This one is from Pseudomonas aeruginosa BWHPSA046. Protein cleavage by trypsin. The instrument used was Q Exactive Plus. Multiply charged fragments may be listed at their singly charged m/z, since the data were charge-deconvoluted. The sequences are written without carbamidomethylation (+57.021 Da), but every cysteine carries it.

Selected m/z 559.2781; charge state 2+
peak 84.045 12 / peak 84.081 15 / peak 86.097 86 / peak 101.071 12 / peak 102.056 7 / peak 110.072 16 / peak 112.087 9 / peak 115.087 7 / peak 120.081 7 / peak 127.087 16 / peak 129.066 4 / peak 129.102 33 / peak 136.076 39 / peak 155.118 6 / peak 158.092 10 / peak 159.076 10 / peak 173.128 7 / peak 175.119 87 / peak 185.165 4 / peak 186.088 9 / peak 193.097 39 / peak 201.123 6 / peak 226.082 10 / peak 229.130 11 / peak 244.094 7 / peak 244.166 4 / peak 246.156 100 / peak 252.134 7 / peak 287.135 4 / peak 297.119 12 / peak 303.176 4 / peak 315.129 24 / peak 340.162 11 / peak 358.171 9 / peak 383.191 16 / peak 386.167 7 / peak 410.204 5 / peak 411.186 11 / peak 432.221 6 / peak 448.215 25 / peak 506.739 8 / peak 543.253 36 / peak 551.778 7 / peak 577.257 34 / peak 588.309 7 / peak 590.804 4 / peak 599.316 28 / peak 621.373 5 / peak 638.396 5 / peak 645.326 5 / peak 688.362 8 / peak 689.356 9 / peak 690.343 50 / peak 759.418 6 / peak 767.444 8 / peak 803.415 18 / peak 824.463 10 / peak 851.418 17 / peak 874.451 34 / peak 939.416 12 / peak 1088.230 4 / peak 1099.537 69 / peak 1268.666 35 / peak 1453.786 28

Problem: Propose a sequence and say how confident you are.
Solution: QDALLEGTDR [0.99]

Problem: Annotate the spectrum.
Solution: 84.045 E-H2O immonium | 86.097 L/I immonium | 101.071 a1+ | 102.056 E immonium | 112.087 R-NH3 immonium | 158.092 y1-NH3+ | 175.119 y1+ | 226.082 b2-H2O+ | 244.094 b2+ | 287.135 a3+ | 297.119 b3-H2O+ | 315.129 b3+ | 410.204 b4-H2O+ | 411.186 b4-NH3+ | 448.215 y4+ | 577.257 y5+ | 690.343 y6+